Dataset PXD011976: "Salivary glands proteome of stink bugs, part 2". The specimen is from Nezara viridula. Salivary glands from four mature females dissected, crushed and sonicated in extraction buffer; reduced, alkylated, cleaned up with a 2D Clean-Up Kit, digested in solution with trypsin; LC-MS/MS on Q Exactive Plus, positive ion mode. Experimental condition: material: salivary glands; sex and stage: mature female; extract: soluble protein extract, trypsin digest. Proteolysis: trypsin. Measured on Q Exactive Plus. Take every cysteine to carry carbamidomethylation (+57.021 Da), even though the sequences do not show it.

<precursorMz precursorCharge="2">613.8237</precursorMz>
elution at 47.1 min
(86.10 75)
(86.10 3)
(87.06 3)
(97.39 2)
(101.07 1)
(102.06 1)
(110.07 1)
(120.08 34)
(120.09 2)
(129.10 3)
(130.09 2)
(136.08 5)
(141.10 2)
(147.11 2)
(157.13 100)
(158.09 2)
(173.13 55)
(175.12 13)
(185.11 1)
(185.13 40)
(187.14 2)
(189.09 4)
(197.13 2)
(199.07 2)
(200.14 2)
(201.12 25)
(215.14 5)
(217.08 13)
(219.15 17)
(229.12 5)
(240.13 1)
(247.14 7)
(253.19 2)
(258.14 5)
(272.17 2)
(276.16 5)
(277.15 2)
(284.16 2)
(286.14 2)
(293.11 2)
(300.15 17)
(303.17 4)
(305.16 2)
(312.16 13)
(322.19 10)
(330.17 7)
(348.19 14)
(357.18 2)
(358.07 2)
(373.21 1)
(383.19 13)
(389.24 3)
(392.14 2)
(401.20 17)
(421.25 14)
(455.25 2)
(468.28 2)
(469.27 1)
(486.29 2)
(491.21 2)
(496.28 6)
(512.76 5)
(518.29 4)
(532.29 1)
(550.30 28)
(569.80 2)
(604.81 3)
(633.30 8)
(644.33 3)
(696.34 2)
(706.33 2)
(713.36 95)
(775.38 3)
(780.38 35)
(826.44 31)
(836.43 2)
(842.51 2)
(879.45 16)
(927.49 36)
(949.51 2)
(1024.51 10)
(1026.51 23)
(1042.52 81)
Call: ALDTLYEVFR 0.99
PTMs: none
Calculated mass: 1225.6343 Da
Error: -1.2 ppm
Share of listed intensity explained: 76%
Bonds covered: 8 of 9
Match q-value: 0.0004
Protein: Eukaryotic translation initiation factor 3 subunit A (NEZAVI_LOCUS12718, A0A9P0HMB6)
Position in protein: 27-36
Taxon: Nezara viridula
Ion assignments: [(86.10, "immonium L/I"), (102.06, "immonium E"), (120.08, "immonium F"), (136.08, "immonium Y"), (157.13, "a_2"), (158.09, "y_1-NH3"), (175.12, "y_1"), (185.13, "b_2"), (187.14, "int(TL-CO)"), (189.09, "int(DT-CO)"), (197.13, "int(TL-H2O)"), (199.07, "int(DT-H2O)"), (201.12, "int(LD-CO)"), (215.14, "int(TL)"), (217.08, "int(DT)"), (219.15, "int(VF-CO)"), (229.12, "int(LD)"), (247.14, "int(VF)"), (277.15, "int(LY)"), (293.11, "int(YE)"), (300.15, "b_3"), (305.16, "y_2-NH3"), (312.16, "int(LDT-H2O)"), (322.19, "y_2"), (330.17, "int(LDT)"), (373.21, "a_4"), (383.19, "b_4-H2O"), (401.20, "b_4"), (421.25, "y_3"), (455.25, "y_7-H2O(2+)"), (496.28, "b_5-H2O"), (512.76, "y_8-H2O(2+)"), (532.29, "y_4-H2O"), (550.30, "y_4"), (604.81, "parent-H2O(2+)"), (713.36, "y_5"), (826.44, "y_6"), (927.49, "y_7"), (1024.51, "y_8-H2O"), (1042.52, "y_8")]